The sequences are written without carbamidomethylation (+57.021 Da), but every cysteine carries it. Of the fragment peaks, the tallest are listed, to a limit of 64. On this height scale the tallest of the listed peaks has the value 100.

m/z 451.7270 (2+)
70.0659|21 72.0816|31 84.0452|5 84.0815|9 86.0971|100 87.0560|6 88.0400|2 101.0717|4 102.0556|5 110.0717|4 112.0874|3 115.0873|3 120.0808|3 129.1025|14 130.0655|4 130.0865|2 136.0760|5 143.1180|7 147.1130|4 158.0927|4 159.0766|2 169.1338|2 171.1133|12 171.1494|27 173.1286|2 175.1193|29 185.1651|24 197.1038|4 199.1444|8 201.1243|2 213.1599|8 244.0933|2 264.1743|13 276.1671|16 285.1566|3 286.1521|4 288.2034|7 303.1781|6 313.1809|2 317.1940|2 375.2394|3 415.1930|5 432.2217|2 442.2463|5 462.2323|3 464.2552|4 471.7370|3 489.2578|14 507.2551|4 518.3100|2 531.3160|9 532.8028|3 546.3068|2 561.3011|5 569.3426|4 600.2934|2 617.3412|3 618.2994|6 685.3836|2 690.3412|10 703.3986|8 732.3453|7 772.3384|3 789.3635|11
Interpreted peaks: 175.12 = y1+, 303.18 = y2+, 489.26 = y3+, 618.30 = y4+, 732.35 = y5+, 789.36 = y6+, 171.11 = b2+, 285.16 = b3+, 158.09 = y1-NH3+, 286.15 = y2-NH3+, 600.29 = y4-H2O+, 772.34 = y6-NH3+, 143.12 = a2+, 84.05 = Imm-E-H2O, 86.10 = Imm-L/I, 87.06 = Imm-N, 101.07 = Imm-Q, 102.06 = Imm-E, 112.09 = Imm-R-NH3
Best hit: LGNEWQR
ID confidence: 0.99
Chemical formula: C39H59N13O12 | Calculated monoisotopic mass: 901.4406 Da | Mass error: -1.3 ppm | Matched intensity: 43% | Bond coverage: 6 of 6 | Protein match: Broad-specificity linear acyl-CoA dehydrogenase FadE5 (FRAAL0066, Q0RUJ1) | Taxon: Frankia alni | Order taken from the database: none

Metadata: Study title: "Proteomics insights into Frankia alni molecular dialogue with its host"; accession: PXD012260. Sample: Frankia alni ACN14a. Sample details: strain: ACN14a. The protein sample was treated with trypsin for digestion. Mass spectrometer used: Q Exactive.